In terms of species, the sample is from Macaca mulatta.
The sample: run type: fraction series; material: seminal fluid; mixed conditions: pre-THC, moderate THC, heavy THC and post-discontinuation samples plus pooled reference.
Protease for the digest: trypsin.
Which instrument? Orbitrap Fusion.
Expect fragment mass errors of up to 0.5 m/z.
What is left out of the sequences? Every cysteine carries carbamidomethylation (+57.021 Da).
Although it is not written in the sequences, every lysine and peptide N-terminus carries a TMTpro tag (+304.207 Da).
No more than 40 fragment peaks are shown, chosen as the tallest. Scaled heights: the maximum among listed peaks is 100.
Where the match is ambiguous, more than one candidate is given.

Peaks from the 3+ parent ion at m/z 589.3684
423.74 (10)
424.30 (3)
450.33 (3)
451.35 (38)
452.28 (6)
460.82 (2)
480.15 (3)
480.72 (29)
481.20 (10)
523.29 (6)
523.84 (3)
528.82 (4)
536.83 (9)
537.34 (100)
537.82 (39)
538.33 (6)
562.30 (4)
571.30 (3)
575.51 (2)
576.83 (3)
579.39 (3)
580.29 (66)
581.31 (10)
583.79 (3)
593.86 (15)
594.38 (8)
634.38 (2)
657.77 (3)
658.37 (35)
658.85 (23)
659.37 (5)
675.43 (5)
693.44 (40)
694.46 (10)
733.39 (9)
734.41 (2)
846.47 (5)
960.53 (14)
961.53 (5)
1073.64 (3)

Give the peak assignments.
{"423.74": "b5++", "451.35": "y1", "452.28": "y1 iso1", "460.82": "y5++", "480.72": "b6++", "537.34": "b7++", "562.30": "y2-H2O", "580.29": "y2", "581.31": "y2 iso1", "593.86": "b8++", "634.38": "b3", "658.37": "b9++", "675.43": "y3-H2O", "693.44": "y3", "694.46": "y3 iso1", "733.39": "b4", "734.41": "b4 iso1", "846.47": "b5", "960.53": "b6", "961.53": "b6 iso1", "1073.64": "b7"}

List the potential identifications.
VTEVLNILEK
Reliability: 0.99